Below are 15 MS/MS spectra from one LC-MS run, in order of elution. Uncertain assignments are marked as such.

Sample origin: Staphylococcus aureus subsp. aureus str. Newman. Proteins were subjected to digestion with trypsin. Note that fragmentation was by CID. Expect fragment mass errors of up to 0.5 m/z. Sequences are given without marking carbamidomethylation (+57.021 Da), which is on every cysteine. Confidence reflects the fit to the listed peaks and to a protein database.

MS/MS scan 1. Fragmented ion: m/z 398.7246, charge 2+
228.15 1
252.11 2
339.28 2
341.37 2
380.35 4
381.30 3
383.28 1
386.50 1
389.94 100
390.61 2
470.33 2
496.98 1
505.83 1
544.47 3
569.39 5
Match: QVVSAHR - probable, 95%
Modifications: none
Monoisotopic mass: 795.4351 Da
Explained intensity: 80%
Observed mass: 795.435 Da
Labelled peaks: {"389.94": "prec-H2O^2", "569.39": "y5"}

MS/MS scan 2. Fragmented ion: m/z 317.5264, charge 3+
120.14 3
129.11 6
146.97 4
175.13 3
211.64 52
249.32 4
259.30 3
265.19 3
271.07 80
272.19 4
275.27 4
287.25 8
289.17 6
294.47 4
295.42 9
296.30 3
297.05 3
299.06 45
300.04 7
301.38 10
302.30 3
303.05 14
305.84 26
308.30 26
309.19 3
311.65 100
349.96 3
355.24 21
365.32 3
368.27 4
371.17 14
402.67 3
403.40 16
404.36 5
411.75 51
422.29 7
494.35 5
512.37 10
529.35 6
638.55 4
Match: KLASEFKK - confident, 99%
Modifications: none
Monoisotopic mass: 949.5597 Da
Explained intensity: 43%
Observed mass: 949.557 Da
Labelled peaks: {"120.14": "imm. F", "211.64": "y3^2", "265.19": "b5^2", "275.27": "y2", "311.65": "prec-H2O^3", "355.24": "y6^2", "411.75": "y7^2", "422.29": "y3", "529.35": "b5", "638.55": "y5"}

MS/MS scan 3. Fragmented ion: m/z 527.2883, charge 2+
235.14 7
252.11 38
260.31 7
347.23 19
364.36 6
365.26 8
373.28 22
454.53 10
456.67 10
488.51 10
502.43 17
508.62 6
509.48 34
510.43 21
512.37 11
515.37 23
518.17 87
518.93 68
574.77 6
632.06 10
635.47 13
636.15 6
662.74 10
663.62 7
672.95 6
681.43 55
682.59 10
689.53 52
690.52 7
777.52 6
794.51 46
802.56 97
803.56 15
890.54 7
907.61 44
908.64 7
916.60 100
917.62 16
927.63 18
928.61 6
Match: HNISNDIIK - confident, 99%
Modifications: none
Monoisotopic mass: 1052.5615 Da
Explained intensity: 71%
Observed mass: 1052.562 Da
Labelled peaks: {"235.14": "b2-NH3", "252.11": "b2", "260.31": "y2", "347.23": "b3-H2O", "365.26": "b3", "373.28": "y3", "454.53": "b8^2", "488.51": "y4", "518.17": "prec-H2O^2", "681.43": "b6", "682.59": "b6 M+1", "689.53": "y6", "690.52": "y6 M+1", "777.52": "b7-NH3", "794.51": "b7", "802.56": "y7", "803.56": "y7 M+1", "890.54": "b8-NH3", "907.61": "b8", "908.64": "b8 M+1", "916.60": "y8", "917.62": "y8 M+1"}

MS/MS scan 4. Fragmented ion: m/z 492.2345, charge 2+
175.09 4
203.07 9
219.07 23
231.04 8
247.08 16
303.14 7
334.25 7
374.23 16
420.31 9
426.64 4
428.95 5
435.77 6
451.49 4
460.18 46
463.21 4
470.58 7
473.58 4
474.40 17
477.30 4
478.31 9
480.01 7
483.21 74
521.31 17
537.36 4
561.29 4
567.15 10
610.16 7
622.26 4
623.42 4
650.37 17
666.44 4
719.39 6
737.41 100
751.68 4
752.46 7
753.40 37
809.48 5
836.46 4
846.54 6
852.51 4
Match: M[+15.9949]VSEFAQR - confident, 99%
Modifications: oxidation on M1
Monoisotopic mass: 982.4542 Da
Explained intensity: 58%
Observed mass: 982.454 Da
Labelled peaks: {"175.09": "y1", "219.07": "a2", "247.08": "b2", "303.14": "y2", "334.25": "b3", "374.23": "y3", "463.21": "b4", "483.21": "prec-H2O^2", "521.31": "y4", "610.16": "b5", "650.37": "y5", "719.39": "y6-H2O", "737.41": "y6", "809.48": "b7", "836.46": "y7"}

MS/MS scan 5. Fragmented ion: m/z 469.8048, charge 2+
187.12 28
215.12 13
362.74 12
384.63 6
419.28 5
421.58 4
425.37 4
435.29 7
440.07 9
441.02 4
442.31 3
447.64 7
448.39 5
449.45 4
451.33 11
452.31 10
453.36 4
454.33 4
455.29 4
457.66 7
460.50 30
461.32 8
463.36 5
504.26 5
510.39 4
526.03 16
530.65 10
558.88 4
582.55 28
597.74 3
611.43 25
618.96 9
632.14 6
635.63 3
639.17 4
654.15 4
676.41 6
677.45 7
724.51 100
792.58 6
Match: TIITHILK - confident, 99%
Modifications: none
Monoisotopic mass: 937.5961 Da
Explained intensity: 52%
Observed mass: 937.595 Da
Labelled peaks: {"187.12": "a2", "215.12": "b2", "362.74": "y6^2", "419.28": "y7^2", "460.50": "prec-H2O^2", "510.39": "y4", "611.43": "y5", "724.51": "y6", "792.58": "b7"}

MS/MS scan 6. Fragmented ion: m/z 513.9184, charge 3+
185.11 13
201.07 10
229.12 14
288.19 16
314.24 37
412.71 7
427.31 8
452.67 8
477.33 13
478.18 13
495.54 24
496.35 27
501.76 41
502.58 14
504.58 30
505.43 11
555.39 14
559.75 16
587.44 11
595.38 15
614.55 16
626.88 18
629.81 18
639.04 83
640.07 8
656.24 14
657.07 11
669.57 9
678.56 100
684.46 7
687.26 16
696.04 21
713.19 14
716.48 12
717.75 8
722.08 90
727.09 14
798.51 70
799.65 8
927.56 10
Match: QGAGAGGLIGAGPPSGEGS - possible, 60%
Observed mass: 1538.733 Da
Labelled peaks: {"229.12": "a3", "314.24": "b4", "427.31": "b11^2", "504.58": "b13^2", "587.44": "b15-H2O^2", "687.26": "y8", "717.75": "b18^2"}

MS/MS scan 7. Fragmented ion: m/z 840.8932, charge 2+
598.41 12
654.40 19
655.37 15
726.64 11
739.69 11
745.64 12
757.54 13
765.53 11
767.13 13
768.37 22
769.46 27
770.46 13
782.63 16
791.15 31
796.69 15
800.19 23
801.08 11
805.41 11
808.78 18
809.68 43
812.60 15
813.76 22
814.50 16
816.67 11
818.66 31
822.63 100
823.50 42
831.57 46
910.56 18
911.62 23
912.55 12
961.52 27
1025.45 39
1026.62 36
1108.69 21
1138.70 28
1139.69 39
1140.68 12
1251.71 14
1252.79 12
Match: MLEAQFFTDTGQHR - probable, 90%
Modifications: none
Monoisotopic mass: 1679.7726 Da
Explained intensity: 16%
Observed mass: 1679.772 Da
Labelled peaks: {"598.41": "y5", "654.40": "y11^2", "814.50": "y7", "831.57": "prec-H2O^2", "961.52": "y8", "1108.69": "y9"}

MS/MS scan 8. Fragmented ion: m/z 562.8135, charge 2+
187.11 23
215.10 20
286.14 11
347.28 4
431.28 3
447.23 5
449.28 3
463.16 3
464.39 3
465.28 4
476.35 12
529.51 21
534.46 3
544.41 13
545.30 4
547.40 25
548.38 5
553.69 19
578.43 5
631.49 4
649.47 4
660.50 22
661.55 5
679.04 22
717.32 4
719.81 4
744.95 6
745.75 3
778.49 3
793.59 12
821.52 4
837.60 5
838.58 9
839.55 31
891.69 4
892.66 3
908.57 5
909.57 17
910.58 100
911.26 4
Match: FVTTVTELSK - probable, 90%
Modifications: none
Monoisotopic mass: 1123.6125 Da
Explained intensity: 11%
Observed mass: 1123.612 Da
Labelled peaks: {"347.28": "y3", "431.28": "b4-H2O", "449.28": "b4", "476.35": "y4", "553.69": "prec-H2O^2", "631.49": "b6-H2O", "649.47": "b6", "778.49": "b7"}

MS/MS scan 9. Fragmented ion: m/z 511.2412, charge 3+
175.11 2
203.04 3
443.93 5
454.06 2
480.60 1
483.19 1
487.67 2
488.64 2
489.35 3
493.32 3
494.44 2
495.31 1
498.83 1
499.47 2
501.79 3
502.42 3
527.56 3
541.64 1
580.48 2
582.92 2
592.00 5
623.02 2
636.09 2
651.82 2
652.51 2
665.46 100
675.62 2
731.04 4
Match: AMFEFGHYTVAMK - probable, 90%
Modifications: none
Monoisotopic mass: 1530.6999 Da
Explained intensity: 76%
Observed mass: 1530.702 Da
Labelled peaks: {"203.04": "b2", "443.93": "y11^3", "487.67": "y12^3", "527.56": "y9^2", "592.00": "y10^2", "665.46": "y11^2", "731.04": "y12^2"}

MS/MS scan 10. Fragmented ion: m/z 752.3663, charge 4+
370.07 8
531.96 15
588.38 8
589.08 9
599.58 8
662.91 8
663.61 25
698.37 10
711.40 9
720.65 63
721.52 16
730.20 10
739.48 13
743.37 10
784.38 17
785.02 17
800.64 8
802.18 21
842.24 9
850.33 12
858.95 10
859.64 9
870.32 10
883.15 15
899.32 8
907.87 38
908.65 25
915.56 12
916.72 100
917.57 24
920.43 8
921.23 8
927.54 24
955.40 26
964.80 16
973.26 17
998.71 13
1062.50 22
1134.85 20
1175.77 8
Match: DINKDTIDFIDNYDGNEREPSVLPAR - confident, 99%
Modifications: none
Monoisotopic mass: 3005.4367 Da
Explained intensity: 66%
Observed mass: 3005.436 Da
Labelled peaks: {"370.07": "y7^2", "531.96": "b9^2", "588.38": "b10^2", "662.91": "y12^2", "698.37": "y18^3", "711.40": "y13-H2O^2", "720.65": "y13^2", "739.48": "y7", "784.38": "b13^2", "800.64": "b7", "802.18": "y14^2", "842.24": "b14^2", "858.95": "y15^2", "870.32": "b15^2", "907.87": "y16-H2O^2 or y16-NH3^2", "915.56": "b8", "916.72": "y16^2", "927.54": "b16^2", "964.80": "y25^3 or y17-NH3^2", "973.26": "y17^2", "1062.50": "b9", "1134.85": "b19^2", "1175.77": "b10"}

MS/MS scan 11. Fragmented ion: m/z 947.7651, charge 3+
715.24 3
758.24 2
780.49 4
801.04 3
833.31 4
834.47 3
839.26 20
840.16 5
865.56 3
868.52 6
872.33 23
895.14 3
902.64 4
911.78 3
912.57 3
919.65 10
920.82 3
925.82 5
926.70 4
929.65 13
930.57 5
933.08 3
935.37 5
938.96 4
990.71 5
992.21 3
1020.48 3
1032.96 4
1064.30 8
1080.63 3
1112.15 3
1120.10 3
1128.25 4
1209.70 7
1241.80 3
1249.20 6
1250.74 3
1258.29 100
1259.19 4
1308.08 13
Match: INVPYQFEDGPGDHDYAYWDQAIK - probable, 90%
Modifications: none
Monoisotopic mass: 2840.2718 Da
Explained intensity: 56%
Observed mass: 2840.273 Da
Labelled peaks: {"715.24": "b6", "839.26": "y21^3", "868.52": "y15^2", "872.33": "y22^3", "1209.70": "y20^2", "1258.29": "y21^2", "1308.08": "y22^2"}

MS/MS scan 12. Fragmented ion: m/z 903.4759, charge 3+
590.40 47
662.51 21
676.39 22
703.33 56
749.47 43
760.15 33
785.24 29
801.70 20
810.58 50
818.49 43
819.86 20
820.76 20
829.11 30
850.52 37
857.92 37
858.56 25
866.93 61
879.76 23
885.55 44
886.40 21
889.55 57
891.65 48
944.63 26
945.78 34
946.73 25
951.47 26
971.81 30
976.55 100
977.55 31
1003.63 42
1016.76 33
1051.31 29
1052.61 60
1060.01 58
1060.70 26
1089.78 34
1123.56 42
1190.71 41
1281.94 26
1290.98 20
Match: KFNSDASKEEGIVLTISADLPFAQK - probable, 90%
Modifications: none
Monoisotopic mass: 2707.4069 Da
Explained intensity: 51%
Observed mass: 2707.406 Da
Labelled peaks: {"590.40": "y5", "703.33": "y6 or b13^2", "760.15": "b14^2", "801.70": "b15-H2O^2", "810.58": "b15^2", "818.49": "y7", "866.93": "b16^2", "889.55": "y8", "976.55": "y9", "977.55": "y9 M+1", "1003.63": "b19^2", "1051.31": "b20-H2O^2", "1060.01": "b20^2", "1089.78": "y10", "1190.71": "y11", "1281.94": "b24^2 or y24-H2O^2", "1290.98": "y24^2"}

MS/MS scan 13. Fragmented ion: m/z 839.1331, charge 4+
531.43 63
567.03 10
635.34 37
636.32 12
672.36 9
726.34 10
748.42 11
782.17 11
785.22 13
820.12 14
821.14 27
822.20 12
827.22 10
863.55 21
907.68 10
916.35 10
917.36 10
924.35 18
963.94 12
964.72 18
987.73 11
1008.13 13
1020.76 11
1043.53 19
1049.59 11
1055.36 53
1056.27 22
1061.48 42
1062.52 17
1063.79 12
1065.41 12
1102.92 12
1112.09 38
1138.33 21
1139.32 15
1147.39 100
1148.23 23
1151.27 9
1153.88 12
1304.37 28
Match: LDEKGEPTLELNDDGGYFDLAPTDLGENCR - probable, 90%
Modifications: only the fixed ones
Monoisotopic mass: 3352.5041 Da
Explained intensity: 54%
Observed mass: 3352.503 Da
Labelled peaks: {"531.43": "y9^2", "567.03": "y10^2", "635.34": "y5", "636.32": "y5 M+1", "672.36": "b6", "748.42": "y6", "863.55": "y7", "924.35": "b17^2", "1008.13": "y18^2", "1043.53": "y9-H2O", "1055.36": "b19^2", "1061.48": "y9", "1062.52": "y9 M+1", "1065.41": "y19^2", "1147.39": "b21^2"}

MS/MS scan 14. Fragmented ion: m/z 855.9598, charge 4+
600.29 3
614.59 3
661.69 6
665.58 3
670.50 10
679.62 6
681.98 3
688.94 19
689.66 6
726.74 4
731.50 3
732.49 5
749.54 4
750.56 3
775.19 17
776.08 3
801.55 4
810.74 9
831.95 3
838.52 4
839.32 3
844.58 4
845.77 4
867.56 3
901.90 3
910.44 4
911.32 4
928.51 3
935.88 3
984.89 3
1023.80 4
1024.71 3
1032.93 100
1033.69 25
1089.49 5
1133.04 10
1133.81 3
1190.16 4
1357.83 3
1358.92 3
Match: KDLSGVSQTQISLPFISAGENGPLHLEVNLTR - probable, 90%
Modifications: none
Monoisotopic mass: 3419.8049 Da
Explained intensity: 61%
Observed mass: 3419.810 Da
Labelled peaks: {"600.29": "b6", "670.50": "b7-NH3 or b13-H2O^2", "679.62": "b13^2", "681.98": "y12^2", "688.94": "y19^3", "731.50": "y6", "775.19": "y14^2", "810.74": "y15^2", "844.58": "y7", "1032.93": "y19^2", "1133.04": "y21^2", "1357.83": "b13", "1358.92": "b13 M+1"}

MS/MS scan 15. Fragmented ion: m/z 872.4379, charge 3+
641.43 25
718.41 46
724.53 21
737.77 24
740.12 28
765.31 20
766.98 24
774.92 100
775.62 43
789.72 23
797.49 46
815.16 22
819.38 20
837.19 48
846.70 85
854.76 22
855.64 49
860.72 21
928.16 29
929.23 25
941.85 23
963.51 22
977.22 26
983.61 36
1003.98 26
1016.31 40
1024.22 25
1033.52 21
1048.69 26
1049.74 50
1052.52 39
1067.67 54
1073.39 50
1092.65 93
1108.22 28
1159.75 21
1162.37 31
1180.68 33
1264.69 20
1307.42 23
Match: EIWQYFTVLPNIQSVGVMGDYR - probable, 90%
Modifications: none
Monoisotopic mass: 2614.2890 Da
Explained intensity: 29%
Observed mass: 2614.292 Da
Labelled peaks: {"641.43": "y5", "718.41": "y13^2", "774.92": "y14^2", "797.49": "y7", "860.72": "b14^2", "983.61": "y9", "1067.67": "b8", "1073.39": "b19-H2O^2", "1180.68": "b9"}